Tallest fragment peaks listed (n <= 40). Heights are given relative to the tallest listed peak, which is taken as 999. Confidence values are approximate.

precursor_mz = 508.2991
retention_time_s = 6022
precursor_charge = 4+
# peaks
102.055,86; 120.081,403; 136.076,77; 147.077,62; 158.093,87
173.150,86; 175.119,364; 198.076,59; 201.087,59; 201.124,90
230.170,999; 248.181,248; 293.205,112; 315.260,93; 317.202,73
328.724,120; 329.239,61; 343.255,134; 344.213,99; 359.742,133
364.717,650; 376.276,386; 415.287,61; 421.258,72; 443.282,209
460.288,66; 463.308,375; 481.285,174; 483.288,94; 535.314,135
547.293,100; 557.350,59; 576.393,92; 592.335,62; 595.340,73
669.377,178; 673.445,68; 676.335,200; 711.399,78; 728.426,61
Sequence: (tmt)-RGGIDILDNEVSK(tmt)R
Certainty: 90%
Close rivals: -
Monoisotopic mass: 2029.1686 Da
Mass error: -0.6 ppm
Share of listed intensity explained: 46%
Backbone bonds with an ion: 6 of 13
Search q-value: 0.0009
Residues whose order the peaks leave open: R1-D5, L7-D8, V11-K13
Annotated peaks:
mz,ion
175.119,y1
359.742,y4^2
481.285,y6^2
595.340,y8^2
728.426,b5
364.717,b5^2
421.258,b6^2
535.314,b8^2
592.335,b9^2
158.093,y1-NH3
483.288,b3-NH3
711.399,b5-NH3
102.055,imm. E
230.170,cleaved tag

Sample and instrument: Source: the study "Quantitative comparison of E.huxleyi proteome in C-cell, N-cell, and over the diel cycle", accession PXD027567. Species: Emiliania huxleyi. Digestion enzyme: trypsin. Spectra were acquired by HCD fragmentation; the instrument was Q Exactive HF.